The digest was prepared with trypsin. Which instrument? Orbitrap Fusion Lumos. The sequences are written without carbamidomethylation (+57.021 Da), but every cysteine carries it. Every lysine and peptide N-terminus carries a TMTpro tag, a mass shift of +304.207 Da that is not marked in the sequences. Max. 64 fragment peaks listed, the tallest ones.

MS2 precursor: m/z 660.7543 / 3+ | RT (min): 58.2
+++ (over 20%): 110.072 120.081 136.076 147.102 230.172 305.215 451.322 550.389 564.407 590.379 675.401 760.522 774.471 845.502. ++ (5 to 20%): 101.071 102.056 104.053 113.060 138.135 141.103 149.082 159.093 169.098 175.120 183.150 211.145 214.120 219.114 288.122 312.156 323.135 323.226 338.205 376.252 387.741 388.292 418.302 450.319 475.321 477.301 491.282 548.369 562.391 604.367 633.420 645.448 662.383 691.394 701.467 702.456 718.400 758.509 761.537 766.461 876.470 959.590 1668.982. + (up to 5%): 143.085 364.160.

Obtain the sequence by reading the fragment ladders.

The precursor at m/z 660.7543, charge 3+, has a neutral mass of 1979.241 Da.

y series, C-terminal residue first, counted from water plus a proton (19.018):
y1 451.322: +432.304 = K(+304.21)
y2 550.389: +99.067 = V
y4 760.522: +210.133 = maybe L/I + P; order not shown
Between the last y ion and the whole peptide (MH+): 1219.73 = a gap, not read here

The b ladder begins at 1.007 (a proton) and is read from the N-terminus:
b1 376.252: +375.245 = A with the terminal +304.21
b2 491.282: +115.030 = D
b3 604.367: +113.085 = L/I
b4 675.401: +71.034 = A
b5 774.471: +99.070 = V
b6 845.502: +71.031 = A

The complement of y 760.522 lies 375.23 from b 845.502: a gap, not read here

Reading, N- to C-terminus: ADLAVA{375.23}{210.133}VK (unresolved stretches are given as masses). Mass does not tell L from I, so L stands for either.

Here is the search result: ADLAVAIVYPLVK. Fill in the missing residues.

375.23: IVY, 375.216 by calculation
210.133: PL, 210.137 by calculation
Total: 1979.232 Da calculated, 1979.241 Da from the precursor.

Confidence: 0.99
Identified fragments: 136.076 Imm-Y | 305.215 cleaved tag | 376.252 b1 | 451.322 y1 | 491.282 b2 | 550.389 y2 | 604.367 b3 | 675.401 b4 | 760.522 y4 | 774.471 b5 | 845.502 b6